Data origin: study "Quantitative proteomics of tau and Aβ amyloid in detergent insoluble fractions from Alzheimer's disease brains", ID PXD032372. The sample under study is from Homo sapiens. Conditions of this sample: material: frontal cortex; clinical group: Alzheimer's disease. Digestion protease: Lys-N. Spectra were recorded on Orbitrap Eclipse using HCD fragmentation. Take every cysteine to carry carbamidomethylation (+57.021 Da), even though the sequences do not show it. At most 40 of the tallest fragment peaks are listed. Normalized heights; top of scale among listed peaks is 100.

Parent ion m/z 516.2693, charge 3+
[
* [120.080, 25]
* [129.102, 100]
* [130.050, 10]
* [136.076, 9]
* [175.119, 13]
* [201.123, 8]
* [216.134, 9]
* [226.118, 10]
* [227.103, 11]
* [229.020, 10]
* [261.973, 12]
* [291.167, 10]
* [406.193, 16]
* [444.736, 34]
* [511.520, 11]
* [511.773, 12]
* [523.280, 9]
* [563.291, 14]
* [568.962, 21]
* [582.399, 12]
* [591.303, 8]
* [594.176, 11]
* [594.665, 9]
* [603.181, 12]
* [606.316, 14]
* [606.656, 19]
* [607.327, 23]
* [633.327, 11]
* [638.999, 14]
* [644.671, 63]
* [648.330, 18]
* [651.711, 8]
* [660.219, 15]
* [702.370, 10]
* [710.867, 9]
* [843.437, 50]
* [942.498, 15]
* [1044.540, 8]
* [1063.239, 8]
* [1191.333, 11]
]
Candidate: KVLQLEDDSLDSKG, high, 90%
PTMs: none
Molecular formula: C65H111N17O26
Monoisotopic mass: 1545.7886 Da
Precursor mass error: -1.6 ppm
Share of listed intensity explained: 7%
Protein: WD repeat-containing protein 44 (WDR44, Q5JSH3)
Precursor neutral mass: 1545.786 Da
Order not fixed by the main ion series: K1-L5, E6-D8, S9-L10, S12-G14
Fragment annotation: 291.167: y3, 406.193: y4, 582.399: b5, 606.316: y6